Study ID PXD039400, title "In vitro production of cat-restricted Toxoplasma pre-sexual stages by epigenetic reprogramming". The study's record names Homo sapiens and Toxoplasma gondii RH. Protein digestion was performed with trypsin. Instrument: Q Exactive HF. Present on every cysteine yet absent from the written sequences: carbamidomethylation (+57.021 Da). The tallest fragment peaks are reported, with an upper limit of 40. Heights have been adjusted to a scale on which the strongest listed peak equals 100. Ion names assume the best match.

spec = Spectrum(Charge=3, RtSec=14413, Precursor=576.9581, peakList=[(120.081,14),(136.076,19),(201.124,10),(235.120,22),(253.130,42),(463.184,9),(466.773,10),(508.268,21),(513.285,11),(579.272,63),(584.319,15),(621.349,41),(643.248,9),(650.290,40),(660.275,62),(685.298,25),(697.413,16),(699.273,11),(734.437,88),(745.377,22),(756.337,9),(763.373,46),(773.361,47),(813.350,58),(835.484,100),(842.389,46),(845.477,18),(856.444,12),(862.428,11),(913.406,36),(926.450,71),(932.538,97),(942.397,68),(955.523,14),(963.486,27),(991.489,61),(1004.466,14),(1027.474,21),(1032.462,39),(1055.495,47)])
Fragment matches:
immonium F	120.081
y(2)-H2O	235.120
y(2)	253.130
y(4)	513.285
y(5)	584.319
b(6)-NH3	643.248
b(6)	660.275
y(6)	697.413
b(7)-NH3	756.337
b(7)	773.361
a(9)	1004.466
b(9)	1032.462
Hits:
1. KACGDQLCVLAFLPH (confidence 0.90)
Mods: only the fixed ones | Mass error: +2.2 ppm | Share of listed intensity explained: 22% | Bond coverage: 6 of 14 | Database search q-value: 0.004 | Precursor neutral mass: 1727.852 Da